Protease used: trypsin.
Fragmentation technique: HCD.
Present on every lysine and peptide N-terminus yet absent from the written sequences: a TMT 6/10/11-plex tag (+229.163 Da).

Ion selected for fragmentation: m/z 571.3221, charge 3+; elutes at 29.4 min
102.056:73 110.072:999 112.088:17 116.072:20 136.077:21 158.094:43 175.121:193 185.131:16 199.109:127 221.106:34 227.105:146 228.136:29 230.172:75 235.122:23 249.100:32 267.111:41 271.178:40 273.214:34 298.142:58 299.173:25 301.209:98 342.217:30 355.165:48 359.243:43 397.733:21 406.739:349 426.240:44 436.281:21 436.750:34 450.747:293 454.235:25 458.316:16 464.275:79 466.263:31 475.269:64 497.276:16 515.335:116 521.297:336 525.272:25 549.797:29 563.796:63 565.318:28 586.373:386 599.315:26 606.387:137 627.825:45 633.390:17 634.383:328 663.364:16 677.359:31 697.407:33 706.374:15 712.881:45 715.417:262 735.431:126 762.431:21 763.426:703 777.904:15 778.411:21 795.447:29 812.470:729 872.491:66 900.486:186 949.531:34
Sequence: AYGIEHPEAGVALR
Confidence: near certain
Molecular formula: C74[13C]4H123N20[15N]O22; Calculated mass: 1710.9256 Da; Mass error: +11.0 ppm; Intensity explained: 96%; Bond coverage: 13 of 13; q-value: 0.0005; Stretches of unproven order: none
Marked peaks:
- 175.12: y1
- 359.24: y3
- 458.32: y4
- 515.34: y5
- 586.37: y6
- 715.42: y7
- 812.47: y8
- 406.74: y8++
- 949.53: y9
- 475.27: y9++
- 706.37: y13++
- 301.21: b1
- 464.28: b2
- 521.30: b3
- 634.38: b4
- 763.43: b5
- 900.49: b6
- 450.75: b6++
- 563.80: b8++
- 599.32: b9++
- 627.83: b10++
- 677.36: b11++
- 712.88: b12++
- 158.09: y1-NH3
- 271.18: y2-NH3
- 342.22: y3-NH3
- 697.41: y7-H2O
- 795.45: y8-NH3
- 397.73: y8-H2O++
- 466.26: y9-H2O++
- 273.21: a1
- 436.28: a2
- 606.39: a4
- 735.43: a5
- 872.49: a6
- 565.32: p-H2O+++
- 185.13: int AL
- 199.11: int PE-CO
- 227.11: int PE
- 228.14: int AGV
- 235.12: int HP
- 249.10: int EH-H2O
- 267.11: int EH
- 298.14: int PEA
- 299.17: int AGVA
- 355.17: int PEAG
- 454.24: int PEAGV
- 525.27: int PEAGVA
- 102.06: Imm-E
- 110.07: Imm-H
- 112.09: Imm-R-NH3
- 136.08: Imm-Y
- 230.17: intact tag